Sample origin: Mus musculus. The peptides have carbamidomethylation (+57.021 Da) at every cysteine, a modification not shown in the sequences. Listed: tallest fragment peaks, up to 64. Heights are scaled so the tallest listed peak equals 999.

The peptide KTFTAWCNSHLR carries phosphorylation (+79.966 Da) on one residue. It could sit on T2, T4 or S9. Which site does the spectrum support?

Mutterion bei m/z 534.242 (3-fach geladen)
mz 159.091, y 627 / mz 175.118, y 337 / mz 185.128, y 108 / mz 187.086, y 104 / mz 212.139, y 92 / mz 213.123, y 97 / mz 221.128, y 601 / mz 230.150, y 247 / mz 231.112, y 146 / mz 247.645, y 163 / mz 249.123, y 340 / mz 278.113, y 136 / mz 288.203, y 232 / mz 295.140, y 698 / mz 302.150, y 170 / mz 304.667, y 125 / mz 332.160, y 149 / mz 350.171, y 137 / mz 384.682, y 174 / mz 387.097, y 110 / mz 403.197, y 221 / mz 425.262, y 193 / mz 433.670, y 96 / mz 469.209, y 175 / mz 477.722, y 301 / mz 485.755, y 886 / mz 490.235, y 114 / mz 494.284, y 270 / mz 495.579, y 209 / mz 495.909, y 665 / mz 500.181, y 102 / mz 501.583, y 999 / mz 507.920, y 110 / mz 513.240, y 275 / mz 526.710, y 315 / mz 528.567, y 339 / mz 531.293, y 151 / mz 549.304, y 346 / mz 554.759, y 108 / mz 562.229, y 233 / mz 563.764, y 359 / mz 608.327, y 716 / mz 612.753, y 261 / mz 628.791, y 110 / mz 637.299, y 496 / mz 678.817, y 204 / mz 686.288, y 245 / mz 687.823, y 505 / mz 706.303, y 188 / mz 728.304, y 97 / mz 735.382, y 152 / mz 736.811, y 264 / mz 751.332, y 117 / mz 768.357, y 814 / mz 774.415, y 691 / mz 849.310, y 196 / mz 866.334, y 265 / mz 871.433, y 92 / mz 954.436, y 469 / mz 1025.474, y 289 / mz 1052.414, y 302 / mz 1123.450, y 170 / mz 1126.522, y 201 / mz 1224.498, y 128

Evidence: y7(2+) at 526.710, b5 at 549.304 and y7 at 1052.414. Fits S9. Does not fit T4. Agreement with y7(2+) at 526.710, b5 at 549.304 and y7 at 1052.414 is found for S9 but not for T2. KTFTAWCNS[Phospho]HLR, with S9 as the site.

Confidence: almost certain
Marked peaks:
175.118: y1
288.203: y2
425.262: y3
706.303: y5
866.334: y6
433.670: y6(2+)
1052.414: y7
526.710: y7(2+)
1123.450: y8
562.229: y8(2+)
1224.498: y9
612.753: y9(2+)
686.288: y10(2+)
736.811: y11(2+)
230.150: b2
549.304: b5
735.382: b6
494.284: y4-98
247.645: y4-98(2+)
608.327: y5-98
304.667: y5-98(2+)
768.357: y6-98
849.310: y6-17
384.682: y6-98(2+)
954.436: y7-98
477.722: y7-98(2+)
1025.474: y8-98
513.240: y8-98(2+)
1126.522: y9-98
563.764: y9-98(2+)
637.299: y10-98(2+)
687.823: y11-98(2+)
728.304: y11-17(2+)
212.139: b2-18
213.123: b2-17
531.293: b5-18
501.583: precursor-98(3+)
528.567: precursor-17(3+)
221.128: internal TF-28
231.112: internal TF-18
249.123: internal TF
332.160: internal TFT-18
350.171: internal TFT
159.091: W immonium